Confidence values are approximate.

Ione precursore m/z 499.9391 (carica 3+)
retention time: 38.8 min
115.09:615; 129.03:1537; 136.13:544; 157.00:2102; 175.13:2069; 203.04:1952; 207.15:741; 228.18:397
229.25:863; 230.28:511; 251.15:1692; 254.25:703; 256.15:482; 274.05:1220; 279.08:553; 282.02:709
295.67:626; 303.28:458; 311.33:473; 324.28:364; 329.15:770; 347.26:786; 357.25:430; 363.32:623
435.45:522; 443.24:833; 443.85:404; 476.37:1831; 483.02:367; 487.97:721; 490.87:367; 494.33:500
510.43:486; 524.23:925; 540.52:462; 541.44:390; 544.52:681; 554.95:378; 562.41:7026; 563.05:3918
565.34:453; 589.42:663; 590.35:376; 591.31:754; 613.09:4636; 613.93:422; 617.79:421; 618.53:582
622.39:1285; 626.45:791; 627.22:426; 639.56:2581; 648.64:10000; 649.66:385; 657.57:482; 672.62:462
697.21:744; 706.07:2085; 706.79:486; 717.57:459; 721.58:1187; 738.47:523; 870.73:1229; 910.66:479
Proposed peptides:
1. SDATPRPLAIETAR (very high)
Modified residues: none; Elemental formula: C63H108N20O22; Monoisotopic mass: 1496.7947 Da; Intensity explained: 56%; Backbone bonds with an ion: 10 of 13; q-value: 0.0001; Source protein: Delta-aminolevulinic acid dehydratase (hemB, A0AAX3WFN2); Species: Methylorubrum extorquens
Interpreted peaks:
- y12++, 648.64
- y10++, 562.41
- y11++, 613.09
- y12-H2O++, 639.56
- y1-H2O, 157.00
- y13++, 706.07
- y1, 175.13
- b2, 203.04
- y4, 476.37
- y8, 870.73
- b3, 274.05
- y2-NH3, 229.25
- y3, 347.26
- y5, 589.42
- b7++, 363.32
- b3-H2O, 256.15
- b4-H2O, 357.25
- y2-H2O, 228.18

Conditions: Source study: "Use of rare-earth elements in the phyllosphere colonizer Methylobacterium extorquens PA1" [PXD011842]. Organism: Methylorubrum extorquens PA1. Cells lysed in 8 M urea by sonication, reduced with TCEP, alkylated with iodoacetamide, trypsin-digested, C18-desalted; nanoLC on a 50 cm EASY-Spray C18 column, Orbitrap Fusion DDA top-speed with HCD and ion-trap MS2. Sample conditions: strain: PA1; material: bacterial cells. enzyme=trypsin. Recorded with HCD fragmentation (instrument: Orbitrap Fusion). The fragment scans are low resolution (about ±0.5 m/z).